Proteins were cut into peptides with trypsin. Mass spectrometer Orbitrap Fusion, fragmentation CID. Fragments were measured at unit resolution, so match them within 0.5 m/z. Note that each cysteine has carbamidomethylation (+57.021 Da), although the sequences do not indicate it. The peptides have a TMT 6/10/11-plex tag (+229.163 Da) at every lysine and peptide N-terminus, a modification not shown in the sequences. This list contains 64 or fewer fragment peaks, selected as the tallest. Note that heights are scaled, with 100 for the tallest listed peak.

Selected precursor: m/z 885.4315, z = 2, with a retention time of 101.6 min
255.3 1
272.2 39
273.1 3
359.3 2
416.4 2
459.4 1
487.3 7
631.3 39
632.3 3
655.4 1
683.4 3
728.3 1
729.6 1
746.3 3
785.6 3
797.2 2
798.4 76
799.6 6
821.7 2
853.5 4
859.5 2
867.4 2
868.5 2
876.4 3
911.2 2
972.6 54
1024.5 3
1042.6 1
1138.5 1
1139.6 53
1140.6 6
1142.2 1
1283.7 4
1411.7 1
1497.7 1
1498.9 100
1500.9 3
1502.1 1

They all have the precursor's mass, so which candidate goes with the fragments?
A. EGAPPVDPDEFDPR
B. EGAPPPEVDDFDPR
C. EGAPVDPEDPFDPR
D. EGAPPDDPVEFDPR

C.

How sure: 99%
Fragment annotation:
272.2,y2
416.4,b2
487.3,b3
631.3,y5
632.3,y5 isotope
683.4,b5
746.3,y6
798.4,b6
867.4,a7
876.4,parent-H2O++
972.6,y8
1024.5,b8
1139.6,b9
1140.6,b9 isotope
1283.7,y11
1498.9,b12